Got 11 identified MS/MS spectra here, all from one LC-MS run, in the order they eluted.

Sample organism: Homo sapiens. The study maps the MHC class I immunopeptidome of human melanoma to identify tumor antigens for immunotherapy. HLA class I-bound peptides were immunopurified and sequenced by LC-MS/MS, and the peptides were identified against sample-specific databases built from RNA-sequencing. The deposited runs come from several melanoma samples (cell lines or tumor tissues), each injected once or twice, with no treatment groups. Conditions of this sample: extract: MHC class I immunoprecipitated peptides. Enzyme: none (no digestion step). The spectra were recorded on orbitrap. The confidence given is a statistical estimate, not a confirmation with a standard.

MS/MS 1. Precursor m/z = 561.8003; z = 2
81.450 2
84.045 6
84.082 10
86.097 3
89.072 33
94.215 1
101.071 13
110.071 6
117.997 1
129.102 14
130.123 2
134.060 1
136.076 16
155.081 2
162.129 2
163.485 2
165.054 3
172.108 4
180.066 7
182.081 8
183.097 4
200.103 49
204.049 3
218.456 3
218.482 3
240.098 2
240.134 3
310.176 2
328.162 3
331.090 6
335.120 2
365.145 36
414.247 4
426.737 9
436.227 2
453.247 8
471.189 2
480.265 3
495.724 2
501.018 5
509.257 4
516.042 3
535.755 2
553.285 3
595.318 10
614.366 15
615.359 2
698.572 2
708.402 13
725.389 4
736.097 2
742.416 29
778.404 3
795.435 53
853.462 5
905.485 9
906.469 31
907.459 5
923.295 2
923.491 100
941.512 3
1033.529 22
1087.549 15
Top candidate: AQQSIREKY [confident, 99%]
Formula: C48H79N15O16 | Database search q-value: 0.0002 | Source protein: Cyclin-A2 (CCNA2, P20248) | Neutral mass: 1121.586 Da
Matched peaks: y1 +Y (182.08), y2 +K (310.18), y4 +RE (595.32), y5 +I (708.40), y6 +S (795.44), y7 +Q (923.49), b2 +AQ (200.10), b3 +Q (328.16), b8 (941.51), y6-NH3 (778.40), y7-H2O (905.49), y7-NH3 (906.47), y7-H2O(2+) (453.25), y8-H2O (1033.53), a2 (172.11), parent-NH3(2+) (553.29), int(REK) (414.25), Imm-E-H2O (84.05), Imm-K-NH3 (84.08), Imm-L/I (86.10), Imm-Q (101.07), Imm-Y (136.08)

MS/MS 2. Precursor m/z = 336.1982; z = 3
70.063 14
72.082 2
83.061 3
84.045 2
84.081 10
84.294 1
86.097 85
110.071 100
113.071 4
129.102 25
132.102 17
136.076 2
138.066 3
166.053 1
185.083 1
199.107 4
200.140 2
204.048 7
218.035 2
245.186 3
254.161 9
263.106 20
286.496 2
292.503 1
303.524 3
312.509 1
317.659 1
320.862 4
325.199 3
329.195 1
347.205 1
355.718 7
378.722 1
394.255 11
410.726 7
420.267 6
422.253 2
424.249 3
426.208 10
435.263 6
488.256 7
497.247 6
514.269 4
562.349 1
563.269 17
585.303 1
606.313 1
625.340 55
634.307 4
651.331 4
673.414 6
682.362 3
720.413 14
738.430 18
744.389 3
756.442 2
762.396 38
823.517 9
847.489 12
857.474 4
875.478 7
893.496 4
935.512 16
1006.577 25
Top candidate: HPRGDAKIL [confident, 99%]
Formula: C44H75N15O12 | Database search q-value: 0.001 | Source protein: Mannose-6-phosphate isomerase (MPI, P34949) | Neutral mass: 1005.573 Da
Matched peaks: y1 +L (132.10), y2 +I (245.19), y8(2+) (435.26), b5 (563.27), b6 +A (634.31), b6(2+) (317.66), b7 +K (762.40), b8 +I (875.48), b7-H2O (744.39), b8-H2O (857.47), a6 (606.31), a8 (847.49), parent (1006.58), int(AK) (200.14), int(PR) (254.16), int(PRGD) (426.21), int(PRGDA) (497.25), int(PRGDAK) (625.34), Imm-P (70.06), Imm-K-NH3 (84.08), Imm-L/I (86.10), Imm-H (110.07)
Likely interfering peptide: APRPPPKPM(ox) (3+, m/z 336.19): y1 (166.05), y2 (263.11), b3 (325.20), b4 (422.25), y4 (488.26), y5 (585.30), y6 (682.36), y8 (935.51)

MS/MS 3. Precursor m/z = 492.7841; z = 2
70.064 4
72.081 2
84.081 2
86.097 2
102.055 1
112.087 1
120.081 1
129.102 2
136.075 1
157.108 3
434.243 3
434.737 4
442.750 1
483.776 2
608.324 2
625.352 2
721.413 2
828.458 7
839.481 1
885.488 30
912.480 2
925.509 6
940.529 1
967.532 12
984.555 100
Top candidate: RPTGGRLEV [fairly confident, 90%]
Formula: C41H73N15O13 | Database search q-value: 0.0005 | Source protein: Coiled-coil and C2 domain-containing protein 1A (CC2D1A, Q6P1N0) | Neutral mass: 983.554 Da
Matched peaks: y8 (828.46), b6 (625.35), b8(2+) +LE (434.24), b6-NH3 (608.32), b7-NH3 (721.41), parent-H2O(2+) (483.78), parent (984.56), Imm-P (70.06), Imm-V (72.08), Imm-L/I (86.10), Imm-E (102.06), Imm-R-NH3 (112.09)

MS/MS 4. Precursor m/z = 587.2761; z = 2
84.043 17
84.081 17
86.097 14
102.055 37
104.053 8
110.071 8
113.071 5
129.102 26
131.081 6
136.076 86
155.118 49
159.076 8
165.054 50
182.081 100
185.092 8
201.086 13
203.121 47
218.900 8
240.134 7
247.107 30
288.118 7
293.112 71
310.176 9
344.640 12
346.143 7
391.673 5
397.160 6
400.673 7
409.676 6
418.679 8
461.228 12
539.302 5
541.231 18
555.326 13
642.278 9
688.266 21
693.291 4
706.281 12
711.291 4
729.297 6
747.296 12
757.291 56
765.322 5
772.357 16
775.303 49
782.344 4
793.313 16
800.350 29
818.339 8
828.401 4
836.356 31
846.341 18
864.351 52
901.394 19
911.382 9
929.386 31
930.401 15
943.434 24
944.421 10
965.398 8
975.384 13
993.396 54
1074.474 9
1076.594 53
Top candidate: VMDSTTTQKY [confident, 99%]
Formula: C49H80N12O19S | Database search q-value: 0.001 | Source protein: Pre-mRNA-processing-splicing factor 8 (PRPF8, Q6P2Q9) | Neutral mass: 1172.538 Da
Matched peaks: y1 +Y (182.08), y2 +K (310.18), y7 (828.40), y8 +D (943.43), y9 +M (1074.47), b3 +VMD (346.14), a2 (203.12), Imm-Q-NH3 (84.04), Imm-K-NH3 (84.08), Imm-M (104.05), Imm-Y (136.08)

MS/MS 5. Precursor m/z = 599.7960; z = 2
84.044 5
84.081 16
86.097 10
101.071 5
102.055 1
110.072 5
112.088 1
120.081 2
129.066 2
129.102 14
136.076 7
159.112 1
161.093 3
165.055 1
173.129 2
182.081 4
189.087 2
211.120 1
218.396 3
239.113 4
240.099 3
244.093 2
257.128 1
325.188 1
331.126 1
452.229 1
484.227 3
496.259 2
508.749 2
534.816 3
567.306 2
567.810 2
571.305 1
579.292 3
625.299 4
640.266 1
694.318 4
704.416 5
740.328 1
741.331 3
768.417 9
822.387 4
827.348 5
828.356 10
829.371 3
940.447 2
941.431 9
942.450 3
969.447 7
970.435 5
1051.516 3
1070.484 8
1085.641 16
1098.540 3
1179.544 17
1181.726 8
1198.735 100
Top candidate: KTFQDEQRF [fairly confident, 90%]
Formula: C53H79N15O17 | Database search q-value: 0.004 | Source protein: Ubiquitin carboxyl-terminal hydrolase 54 (USP54, Q70EL1) | Neutral mass: 1197.577 Da
Matched peaks: y4 (579.29), y5 +D (694.32), y6 +Q (822.39), y7 +F (969.45), y8 +T (1070.48), b8-NH3(2+) (508.75), Imm-E-H2O (84.04), Imm-K-NH3 (84.08), Imm-Q (101.07), Imm-E (102.06), Imm-R-NH3 (112.09), Imm-F (120.08)

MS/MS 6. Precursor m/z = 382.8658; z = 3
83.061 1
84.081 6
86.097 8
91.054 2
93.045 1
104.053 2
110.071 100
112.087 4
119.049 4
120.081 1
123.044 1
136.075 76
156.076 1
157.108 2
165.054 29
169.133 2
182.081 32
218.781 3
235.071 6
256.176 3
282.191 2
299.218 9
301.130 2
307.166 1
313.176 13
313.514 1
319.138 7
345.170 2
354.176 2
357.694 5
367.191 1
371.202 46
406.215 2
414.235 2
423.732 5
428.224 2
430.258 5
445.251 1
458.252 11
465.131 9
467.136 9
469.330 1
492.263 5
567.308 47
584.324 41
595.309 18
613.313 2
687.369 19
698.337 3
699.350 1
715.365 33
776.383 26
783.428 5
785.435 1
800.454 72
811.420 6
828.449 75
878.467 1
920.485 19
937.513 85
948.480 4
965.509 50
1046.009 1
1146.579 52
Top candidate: RVDGRMLHY [confident, 99%]
Formula: C49H79N17O13S | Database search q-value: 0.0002 | Source protein: Liprin-beta-1 (PPFIBP1, Q86W92) | Neutral mass: 1145.576 Da
Matched peaks: y1 +Y (182.08), y2 +H (319.14), y6 (776.38), b2 +RV (256.18), b3 +D (371.20), b4 +G (428.22), b5 +R (584.32), b6 +M (715.37), b7 +L (828.45), b8 +H (965.51), y2-H2O (301.13), b3-NH3 (354.18), b6-NH3 (698.34), b7-NH3 (811.42), b7-NH3(2+) (406.22), b8-NH3 (948.48), a6 (687.37), a7 (800.45), a8 (937.51), parent (1146.58), int(GRM) (345.17), int(GRML) (458.25), Imm-L/I (86.10), Imm-M (104.05), Imm-H (110.07), Imm-R-NH3 (112.09), Imm-Y (136.08)

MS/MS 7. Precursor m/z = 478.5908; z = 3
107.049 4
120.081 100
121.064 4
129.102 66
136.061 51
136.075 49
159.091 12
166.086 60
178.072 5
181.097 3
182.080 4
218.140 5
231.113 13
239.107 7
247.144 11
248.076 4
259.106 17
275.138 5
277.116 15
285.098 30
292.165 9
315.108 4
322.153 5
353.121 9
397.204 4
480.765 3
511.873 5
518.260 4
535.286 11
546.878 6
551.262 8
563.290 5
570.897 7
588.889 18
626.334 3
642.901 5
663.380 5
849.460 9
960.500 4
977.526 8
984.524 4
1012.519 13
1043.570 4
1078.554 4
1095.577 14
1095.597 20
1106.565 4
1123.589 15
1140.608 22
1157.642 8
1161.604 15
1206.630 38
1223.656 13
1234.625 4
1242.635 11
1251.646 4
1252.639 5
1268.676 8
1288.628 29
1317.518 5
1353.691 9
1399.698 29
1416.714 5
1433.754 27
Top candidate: KYKDKKWYQF [confident, 99%]
Formula: C71H100N16O16 | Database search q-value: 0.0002 | Neutral mass: 1432.751 Da
Matched peaks: y1 +F (166.09), b2 +KY (292.17), b4 +KD (535.29), b5 +K (663.38), b8 +KWY (1140.61), b9 +Q (1268.68), y2-NH3 (277.12), y8-NH3(2+) (563.29), y9-NH3 (1288.63), b2-NH3 (275.14), b4-NH3 (518.26), b7-NH3(2+) (480.77), b8-NH3 (1123.59), b9-NH3 (1251.65), b9-NH3(2+) (626.33), parent (1433.75), Imm-F (120.08), Imm-Y (136.08), Imm-W (159.09)

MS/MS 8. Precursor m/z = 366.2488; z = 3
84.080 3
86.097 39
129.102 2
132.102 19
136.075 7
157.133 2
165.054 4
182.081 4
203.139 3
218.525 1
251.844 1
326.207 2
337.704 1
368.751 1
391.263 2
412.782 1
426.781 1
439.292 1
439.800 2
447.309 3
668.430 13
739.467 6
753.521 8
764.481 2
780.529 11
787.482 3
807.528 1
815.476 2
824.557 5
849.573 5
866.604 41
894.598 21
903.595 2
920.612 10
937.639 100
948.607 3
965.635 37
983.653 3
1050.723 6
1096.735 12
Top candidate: RINKRILAL [confident, 98%]
Formula: C49H93N17O11 | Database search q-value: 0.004 | Neutral mass: 1095.725 Da
Matched peaks: y1 +L (132.10), y2 +A (203.14), b5 (668.43), b6(2+) +I (391.26), b7 +L (894.60), b8 +A (965.64), b5-NH3(2+) (326.21), b6-NH3 (764.48), b7-NH3(2+) (439.29), b8-NH3 (948.61), a7 (866.60), a8 (937.64), parent (1096.74), Imm-K-NH3 (84.08), Imm-L/I (86.10)

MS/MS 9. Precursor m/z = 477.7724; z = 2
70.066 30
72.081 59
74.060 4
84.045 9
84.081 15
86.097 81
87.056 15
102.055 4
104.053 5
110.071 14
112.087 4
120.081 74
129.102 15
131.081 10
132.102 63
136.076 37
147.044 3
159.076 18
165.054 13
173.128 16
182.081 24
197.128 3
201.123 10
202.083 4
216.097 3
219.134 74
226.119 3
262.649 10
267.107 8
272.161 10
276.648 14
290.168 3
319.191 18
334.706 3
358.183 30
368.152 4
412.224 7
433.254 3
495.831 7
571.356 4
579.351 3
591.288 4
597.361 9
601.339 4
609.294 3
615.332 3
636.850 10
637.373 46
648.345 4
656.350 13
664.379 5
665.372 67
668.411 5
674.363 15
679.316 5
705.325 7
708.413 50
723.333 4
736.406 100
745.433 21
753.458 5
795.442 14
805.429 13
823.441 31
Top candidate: SNRPPIASL [confident, 99%]
Formula: C41H71N13O13 | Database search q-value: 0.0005 | Source protein: Kinesin-like protein KIF14 (KIF14, Q15058) | Neutral mass: 953.530 Da
Matched peaks: y1 +L (132.10), y2 +S (219.13), y3 +A (290.17), y6 +PPI (597.36), y7 +R (753.46), b2 +SN (202.08), b3 +R (358.18), b5(2+) +PP (276.65), b6 +I (665.37), b7 +A (736.41), b8 +S (823.44), b8(2+) (412.22), y2-H2O (201.12), y3-H2O (272.16), y6-H2O (579.35), b6-NH3 (648.35), b8-H2O (805.43), a6 (637.37), a7 (708.41), a8 (795.44), int(AS-CO) (131.08), int(AS) (159.08), Imm-P (70.07), Imm-L/I (86.10), Imm-N (87.06), Imm-R-NH3 (112.09)

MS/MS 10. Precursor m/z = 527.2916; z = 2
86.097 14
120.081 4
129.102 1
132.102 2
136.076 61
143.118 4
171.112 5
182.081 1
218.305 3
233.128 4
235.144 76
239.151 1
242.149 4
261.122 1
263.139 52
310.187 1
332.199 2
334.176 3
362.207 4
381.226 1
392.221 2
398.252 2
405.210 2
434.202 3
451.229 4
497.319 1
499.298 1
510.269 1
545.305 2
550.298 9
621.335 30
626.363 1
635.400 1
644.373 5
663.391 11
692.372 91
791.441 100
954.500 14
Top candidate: VYVAAVREF [confident, 99%]
Formula: C50H76N12O13 | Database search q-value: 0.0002 | Source protein: WD repeat-containing protein 75 (WDR75, Q8IWA0) | Neutral mass: 1052.569 Da
Matched peaks: y3 +REF (451.23), y4 +V (550.30), y5 +A (621.34), y6 +A (692.37), y7 +V (791.44), y8 +Y (954.50), b2 +VY (263.14), b3 +V (362.21), y3-NH3 (434.20), a2 (235.14), int(VA-CO) (143.12), int(VA) (171.11), int(VAA) (242.15), int(YVA) (334.18), int(AAVR) (398.25), int(YVAA) (405.21), Imm-F (120.08), Imm-Y (136.08)

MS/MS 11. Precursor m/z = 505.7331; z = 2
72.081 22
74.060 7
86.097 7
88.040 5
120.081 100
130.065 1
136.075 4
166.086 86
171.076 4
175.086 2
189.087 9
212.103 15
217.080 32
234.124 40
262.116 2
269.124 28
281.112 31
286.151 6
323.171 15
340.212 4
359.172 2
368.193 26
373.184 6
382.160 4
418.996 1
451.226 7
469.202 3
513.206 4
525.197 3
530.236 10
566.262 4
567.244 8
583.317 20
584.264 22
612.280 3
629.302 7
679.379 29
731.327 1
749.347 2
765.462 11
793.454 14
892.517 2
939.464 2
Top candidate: NFPNGVTDF [confident, 99%]
Formula: C46H63N11O15 | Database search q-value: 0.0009 | Source protein: Transportin-1 (TNPO1, Q92973) | Neutral mass: 1009.452 Da
Matched peaks: y1 +F (166.09), y2 +D (281.11), y3 +T (382.16), y7 (749.35), b2 +NF (262.12), b3 +P (359.17), b5 +NG (530.24), b6 +V (629.30), y7-H2O (731.33), b5-NH3 (513.21), b6-NH3 (612.28), a2 (234.12), int(TD-CO) (189.09), int(PN) (212.10), int(TD) (217.08), int(PNG) (269.12), int(PNGV) (368.19), int(PNGVTD) (584.26), Imm-V (72.08), Imm-T (74.06), Imm-D (88.04), Imm-F (120.08)